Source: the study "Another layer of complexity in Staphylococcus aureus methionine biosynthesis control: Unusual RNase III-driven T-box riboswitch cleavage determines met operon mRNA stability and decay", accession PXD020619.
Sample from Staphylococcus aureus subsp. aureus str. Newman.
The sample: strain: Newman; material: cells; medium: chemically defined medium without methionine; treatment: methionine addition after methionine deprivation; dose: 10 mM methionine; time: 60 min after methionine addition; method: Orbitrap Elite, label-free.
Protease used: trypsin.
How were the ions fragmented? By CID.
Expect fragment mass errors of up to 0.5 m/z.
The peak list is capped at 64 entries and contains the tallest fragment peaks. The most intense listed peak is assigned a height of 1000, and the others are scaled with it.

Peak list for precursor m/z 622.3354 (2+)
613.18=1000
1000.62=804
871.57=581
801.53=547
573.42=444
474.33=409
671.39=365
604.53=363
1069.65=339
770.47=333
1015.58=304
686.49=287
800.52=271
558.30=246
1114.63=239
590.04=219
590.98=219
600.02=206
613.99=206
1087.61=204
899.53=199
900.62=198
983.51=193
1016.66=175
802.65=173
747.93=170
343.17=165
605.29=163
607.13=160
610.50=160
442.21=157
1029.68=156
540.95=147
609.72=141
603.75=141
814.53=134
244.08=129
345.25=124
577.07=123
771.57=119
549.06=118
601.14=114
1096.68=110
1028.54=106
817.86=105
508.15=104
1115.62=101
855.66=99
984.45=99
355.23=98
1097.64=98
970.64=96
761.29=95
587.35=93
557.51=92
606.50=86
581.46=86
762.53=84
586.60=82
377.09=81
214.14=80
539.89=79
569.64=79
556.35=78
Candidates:
1. (+57.02)-VSEGQLVEAVR (0.85)
Molecular formula: C52H90N16O19
Matched intensity: 46%
Taxon: Staphylococcus aureus
Measured neutral mass: 1242.656 Da
Stretches of unproven order: none
Fragment matches:
613.18=1000 = parent-H2O++
1000.62=804 = y9
871.57=581 = y8
801.53=547 = ?
573.42=444 = y5
474.33=409 = y4
671.39=365 = b6
604.53=363 = ?
1069.65=339 = b10
770.47=333 = b7
1015.58=304 = ?
686.49=287 = y6
800.52=271 = ?
558.30=246 = b5
1114.63=239 = ?
590.04=219 = ?
590.98=219 = ?
600.02=206 = ?
613.99=206 = ?
1087.61=204 = y10
899.53=199 = b8
900.62=198 = ?
983.51=193 = ?
1016.66=175 = ?
802.65=173 = ?
747.93=170 = ?
343.17=165 = ?
605.29=163 = ?
607.13=160 = ?
610.50=160 = ?
442.21=157 = ?
1029.68=156 = ?
540.95=147 = ?
609.72=141 = ?
603.75=141 = ?
814.53=134 = y7
244.08=129 = b2
345.25=124 = y3 or a3
577.07=123 = ?
771.57=119 = b7 13C
549.06=118 = ?
601.14=114 = ?
1096.68=110 = ?
1028.54=106 = ?
817.86=105 = ?
508.15=104 = ?
1115.62=101 = ?
855.66=99 = ?
984.45=99 = ?
355.23=98 = b3-H2O
1097.64=98 = ?
970.64=96 = b9
761.29=95 = ?
587.35=93 = ?
557.51=92 = ?
606.50=86 = ?
581.46=86 = ?
762.53=84 = ?
586.60=82 = ?
377.09=81 = ?
214.14=80 = ?
539.89=79 = ?
569.64=79 = ?
556.35=78 = y5-NH3